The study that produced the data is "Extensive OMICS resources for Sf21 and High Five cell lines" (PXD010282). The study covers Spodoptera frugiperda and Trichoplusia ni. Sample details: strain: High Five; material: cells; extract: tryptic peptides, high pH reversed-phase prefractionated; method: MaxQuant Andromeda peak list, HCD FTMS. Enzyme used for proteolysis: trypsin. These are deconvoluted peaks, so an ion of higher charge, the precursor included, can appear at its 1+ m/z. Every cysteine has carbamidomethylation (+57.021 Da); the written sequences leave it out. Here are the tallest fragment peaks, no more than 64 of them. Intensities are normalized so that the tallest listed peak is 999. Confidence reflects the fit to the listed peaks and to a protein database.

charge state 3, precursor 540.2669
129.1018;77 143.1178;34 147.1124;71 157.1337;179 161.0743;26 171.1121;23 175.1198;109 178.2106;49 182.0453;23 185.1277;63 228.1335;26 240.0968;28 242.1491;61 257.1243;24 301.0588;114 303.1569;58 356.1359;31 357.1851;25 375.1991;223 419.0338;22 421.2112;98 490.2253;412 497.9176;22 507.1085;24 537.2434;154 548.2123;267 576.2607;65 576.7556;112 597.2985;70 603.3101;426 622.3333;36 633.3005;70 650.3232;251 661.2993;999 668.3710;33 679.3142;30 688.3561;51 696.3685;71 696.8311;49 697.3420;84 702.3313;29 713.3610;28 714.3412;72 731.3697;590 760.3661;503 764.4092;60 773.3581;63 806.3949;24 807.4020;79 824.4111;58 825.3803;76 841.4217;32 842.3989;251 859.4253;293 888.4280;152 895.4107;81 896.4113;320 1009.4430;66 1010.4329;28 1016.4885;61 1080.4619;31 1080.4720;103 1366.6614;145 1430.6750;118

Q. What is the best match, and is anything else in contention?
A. M(ox)RDELVQQIDAER
ID confidence: 99%

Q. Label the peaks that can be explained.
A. y1 at 175.1198 | int(VQ) at 228.1335 | int(QI) at 242.1491 | int(QQ) at 257.1243 | y3-H2O at 357.1851 | y3 at 375.1991 | y7-H2O++ at 421.2112 | y4 at 490.2253 | b4 at 548.2123 | b5-CH4SO at 597.2985 | y5 at 603.3101 | a5 at 633.3005 | b5 at 661.2993 | b6-CH4SO at 696.3685 | y6-H2O at 713.3610 | y6-NH3 at 714.3412 | y6 at 731.3697 | b6 at 760.3661 | y7-H2O at 841.4217 | y7-NH3 at 842.3989 | y7 at 859.4253 | b7 at 888.4280 | b8 at 1016.4885

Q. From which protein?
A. MICAL-like protein 1 isoform X1 (LOC126912177, A0A9R0E4B6, Spodoptera frugiperda), residues 806 to 818 (not unique: other genes encoding it, 2).